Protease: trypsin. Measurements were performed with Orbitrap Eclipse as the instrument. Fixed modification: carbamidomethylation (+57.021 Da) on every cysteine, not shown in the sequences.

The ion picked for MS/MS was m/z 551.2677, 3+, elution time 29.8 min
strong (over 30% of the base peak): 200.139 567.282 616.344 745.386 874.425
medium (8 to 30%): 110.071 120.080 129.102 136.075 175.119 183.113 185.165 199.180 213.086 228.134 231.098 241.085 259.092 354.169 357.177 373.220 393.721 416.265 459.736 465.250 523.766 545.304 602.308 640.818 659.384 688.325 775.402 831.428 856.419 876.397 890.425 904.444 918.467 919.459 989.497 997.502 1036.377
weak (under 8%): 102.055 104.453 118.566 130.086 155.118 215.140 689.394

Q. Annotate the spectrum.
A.
175.12  y1
373.22  y3
659.38  y6
831.43  y8
918.47  y9
459.74  y9 2+
989.50  y10
523.77  y11 2+
567.28  y12 2+
640.82  y13 2+
259.09  b2
241.09  b2-H2O
354.17  b3-H2O
102.06  a1
231.10  a2
120.08  imm(F)

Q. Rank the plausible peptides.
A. EELFSGASGDSAKPTR
Match probability: 0.99
Close rivals: n/a
Another precursor seems to contribute: NLEEAELQR [z=2] - b2 228.13, b3 357.18, y3 416.27, y4 545.30, y5 616.34, y6 745.39, y7 874.43